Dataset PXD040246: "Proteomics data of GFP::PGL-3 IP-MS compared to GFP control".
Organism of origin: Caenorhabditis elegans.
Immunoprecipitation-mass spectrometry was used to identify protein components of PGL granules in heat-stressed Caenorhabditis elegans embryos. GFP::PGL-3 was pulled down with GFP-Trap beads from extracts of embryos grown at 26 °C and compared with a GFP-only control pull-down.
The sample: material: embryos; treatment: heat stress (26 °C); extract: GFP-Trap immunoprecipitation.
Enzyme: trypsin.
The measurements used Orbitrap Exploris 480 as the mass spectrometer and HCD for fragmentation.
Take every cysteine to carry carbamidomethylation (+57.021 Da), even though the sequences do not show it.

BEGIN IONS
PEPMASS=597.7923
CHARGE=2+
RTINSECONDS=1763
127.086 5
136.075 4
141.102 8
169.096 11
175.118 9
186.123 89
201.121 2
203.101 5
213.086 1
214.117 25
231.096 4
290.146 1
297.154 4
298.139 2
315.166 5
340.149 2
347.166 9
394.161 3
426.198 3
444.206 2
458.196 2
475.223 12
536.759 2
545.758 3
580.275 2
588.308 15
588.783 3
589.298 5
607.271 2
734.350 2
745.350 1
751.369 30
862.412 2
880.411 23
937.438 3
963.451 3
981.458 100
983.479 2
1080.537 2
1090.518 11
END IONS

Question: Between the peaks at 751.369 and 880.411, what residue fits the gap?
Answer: The observed gap, 129.042, agrees with the residue mass of glutamate (E), 129.043.

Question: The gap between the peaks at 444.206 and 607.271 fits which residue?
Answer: The gap amounts to 163.065; the matching residue is tyrosine (Y) at residue mass 163.063.

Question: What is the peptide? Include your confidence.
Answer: NVTEYLQGDR
Confidence in the match: 0.99
Runners-up: none found

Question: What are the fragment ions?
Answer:
y8: 981.458
a2: 186.123
y6: 751.369
b2: 214.117
y7: 880.411
y5: 588.308
y4: 475.223
y1: 175.118
y3: 347.166
b3: 315.166
internal TE-28: 203.101
imm Y: 136.075
internal TE: 231.096
b3-18: 297.154
internal TEY: 394.161
y8-18: 963.451
precursor-18^2: 588.783
b4-18: 426.198
y4-17: 458.196
b4: 444.206
internal VT: 201.121
b3-17: 298.139
b5: 607.271
internal TE-18: 213.086
y2: 290.146

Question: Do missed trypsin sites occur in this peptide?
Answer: Count: 0.